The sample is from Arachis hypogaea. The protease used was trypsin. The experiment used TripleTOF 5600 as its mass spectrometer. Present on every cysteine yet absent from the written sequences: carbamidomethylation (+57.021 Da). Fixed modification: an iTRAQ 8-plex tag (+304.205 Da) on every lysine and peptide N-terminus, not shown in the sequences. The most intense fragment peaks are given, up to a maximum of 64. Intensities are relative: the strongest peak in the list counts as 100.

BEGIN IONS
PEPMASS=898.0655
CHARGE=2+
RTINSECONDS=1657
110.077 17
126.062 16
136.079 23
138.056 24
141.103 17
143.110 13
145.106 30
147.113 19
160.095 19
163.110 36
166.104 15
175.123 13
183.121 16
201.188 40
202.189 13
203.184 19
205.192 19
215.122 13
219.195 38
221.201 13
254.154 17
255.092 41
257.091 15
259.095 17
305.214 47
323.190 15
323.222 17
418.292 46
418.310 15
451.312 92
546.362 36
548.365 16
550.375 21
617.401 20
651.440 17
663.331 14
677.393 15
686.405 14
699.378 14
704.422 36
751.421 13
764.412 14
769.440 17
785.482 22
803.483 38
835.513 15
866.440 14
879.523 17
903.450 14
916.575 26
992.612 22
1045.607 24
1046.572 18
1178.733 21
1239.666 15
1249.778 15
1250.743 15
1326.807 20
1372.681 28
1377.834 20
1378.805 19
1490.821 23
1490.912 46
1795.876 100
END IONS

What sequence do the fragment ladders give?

The precursor sits at m/z 898.0655 with charge 2+, so the neutral mass is 1794.116 Da.

y fragments, read from the C-terminus, starting with one water and one proton (19.018):
y1 451.312: +432.294 = K(+304.21)
y3 651.440: +200.128 = a gap that may be L/I + S, or T + V (this step gives no order)
y 1178.733: +527.293 = an unread stretch
y 1249.778: +71.045 = A
y 1377.834: +128.056 = Q
The gap from the last y ion to the whole peptide (MH+) is 417.29, which corresponds to L/I with the terminal +304.21

We read the b series from the N-terminus, starting from a proton (1.007):
b1 418.292: +417.285 = L/I with the terminal +304.21
b2 546.362: +128.070 = Q
b3 617.401: +71.039 = A
b4 704.422: +87.021 = S
b5 803.483: +99.061 = V
b6 916.575: +113.092 = L/I
b7 1045.607: +129.032 = E

Between the cleavages of b 1045.607 and y 651.440, by the precursor mass: 99.08 = V

So far the sequence reads LQASVLEV[gap 200.128]K, with masses in place of the unread parts. I and L are not distinguished.

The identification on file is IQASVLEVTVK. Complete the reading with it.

200.128 = TV (calculated 200.116)
Peptide mass: 1794.108 Da (calculated).

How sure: almost certain
Annotated peaks: 305.214 tag ion; 418.292 b1; 451.312 y1; 546.362 b2; 617.401 b3; 651.440 y3; 686.405 b4-H2O; 704.422 b4; 785.482 b5-H2O; 803.483 b5; 916.575 b6; 992.612 y6; 1045.607 b7; 1178.733 y8; 1249.778 y9; 1326.807 b10-H2O; 1377.834 y10